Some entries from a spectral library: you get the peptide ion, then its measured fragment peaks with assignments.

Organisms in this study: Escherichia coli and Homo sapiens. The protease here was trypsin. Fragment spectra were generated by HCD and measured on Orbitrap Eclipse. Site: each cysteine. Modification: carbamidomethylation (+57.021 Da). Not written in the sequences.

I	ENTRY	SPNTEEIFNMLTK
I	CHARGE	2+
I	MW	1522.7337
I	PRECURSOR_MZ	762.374
120.080 : 78.96 (imm. F)
129.102 : 55.66 (y1-H2O)
136.075 : 62.89
140.107 : 37.70
147.112 : 42.14 (y1)
157.097 : 33.15 (a2)
173.128 : 27.08
175.119 : 23.58
181.548 : 38.06
185.092 : 26.59 (b2)
201.123 : 27.49
217.136 : 66.89
228.134 : 39.89
245.131 : 57.32
248.160 : 26.76 (y2)
260.106 : 30.47
355.198 : 26.15
400.183 : 42.21 (b4)
501.303 : 100.00
513.267 : 28.37
673.352 : 52.73
753.394 : 26.46 (y6)
758.443 : 23.66
786.436 : 41.94
866.479 : 28.78 (y7)
886.499 : 22.84
899.520 : 53.52
943.519 : 61.77
995.523 : 39.38 (y8)
1012.603 : 73.05
1018.514 : 23.52
1019.516 : 44.29
1053.572 : 35.99
1066.460 : 23.97
1082.525 : 37.08
1124.565 : 33.47 (y9)
1225.613 : 32.93 (y10)
1229.595 : 29.30
1326.703 : 24.93
1339.654 : 25.00 (y11)
P(correct): 0.99

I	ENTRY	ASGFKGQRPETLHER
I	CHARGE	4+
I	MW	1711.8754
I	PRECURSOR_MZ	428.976
110.071 : 8.89 (imm. H)
115.050 : 6.20
120.081 : 13.07 (imm. F)
129.102 : 33.81
130.086 : 7.46
131.081 : 4.62 (a2)
136.076 : 40.19
140.107 : 4.15
147.113 : 10.45
149.045 : 9.33
167.055 : 7.03
175.119 : 11.36 (y1)
177.102 : 6.74
193.097 : 17.93
204.134 : 4.62
221.114 : 5.15 (y3 2+)
261.156 : 5.86
304.161 : 5.22 (y2)
307.140 : 7.56
328.690 : 4.21
341.018 : 28.30
359.028 : 100.00
411.217 : 8.00 (y14 4+)
411.468 : 7.17 (y14 4+ M+1)
441.221 : 7.95 (y3)
445.238 : 4.94
447.725 : 10.02
450.912 : 4.58 (y11 3+)
476.236 : 97.17
518.943 : 7.30 (y13 3+)
547.953 : 12.95 (y14 3+)
557.767 : 16.06
578.271 : 8.05
586.278 : 15.06
611.818 : 36.35 (y10 2+)
675.865 : 17.68 (y11 2+)
691.315 : 5.26
748.336 : 7.34
805.357 : 9.95
881.447 : 4.28 (y7)
P(correct): 0.99

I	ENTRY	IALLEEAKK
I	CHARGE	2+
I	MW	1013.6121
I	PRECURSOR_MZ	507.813
84.081 : 15.37 (imm. K-NH3)
86.096 : 29.66 (imm. L/I)
120.081 : 93.46
129.102 : 26.51 (y1-H2O)
130.086 : 5.29 (y1-NH3)
136.076 : 13.83
140.107 : 5.93
147.113 : 8.90 (y1)
157.133 : 9.92 (a2)
175.119 : 9.39
185.128 : 11.08 (b2)
187.108 : 6.93
214.155 : 5.09
219.149 : 6.27
267.149 : 88.62
275.208 : 6.75 (y2)
295.144 : 47.85
298.213 : 4.37 (b3)
310.176 : 5.43
362.193 : 6.35
415.753 : 3.96 (y7 2+)
447.231 : 8.07
498.316 : 3.86
498.813 : 4.27 (precursor-H2O 2+)
534.263 : 20.25
560.315 : 4.72
572.308 : 4.42
604.330 : 6.54 (y5)
621.294 : 87.06
657.367 : 5.17
659.408 : 4.13
669.329 : 4.74
702.351 : 4.81
714.389 : 5.71
717.413 : 9.42 (y6)
720.362 : 100.00
772.491 : 4.98
830.496 : 11.80 (y7)
867.430 : 12.34
901.533 : 7.71 (y8)
P(correct): 0.99

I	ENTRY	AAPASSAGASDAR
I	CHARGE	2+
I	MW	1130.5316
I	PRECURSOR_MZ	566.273
84.081 : 17.06
110.071 : 11.96
120.081 : 14.39
129.102 : 33.57
141.102 : 19.16 (int AP-CO)
147.112 : 12.39
169.097 : 34.94 (int AP)
175.119 : 18.02 (y1)
181.553 : 20.42
231.113 : 19.43
240.135 : 10.53 (b3)
246.156 : 42.08 (y2)
249.123 : 41.88
256.129 : 17.48 (int PAS)
259.108 : 15.43
277.118 : 12.50
303.214 : 9.26
373.150 : 21.08
396.187 : 10.20
427.738 : 17.50
440.273 : 20.64
486.231 : 24.46 (y11-H2O 2+)
495.236 : 100.00 (y11 2+)
501.272 : 12.93
539.342 : 20.97
540.344 : 25.98
548.274 : 9.45
556.787 : 58.07
576.275 : 33.34 (y6)
647.311 : 22.91 (y7)
668.384 : 13.41
669.387 : 25.93
734.344 : 23.05 (y8)
740.424 : 27.33
744.313 : 9.09
821.375 : 79.71 (y9)
853.463 : 10.80
854.467 : 30.21
892.412 : 40.76 (y10)
989.462 : 13.85 (y11)
P(correct): 0.99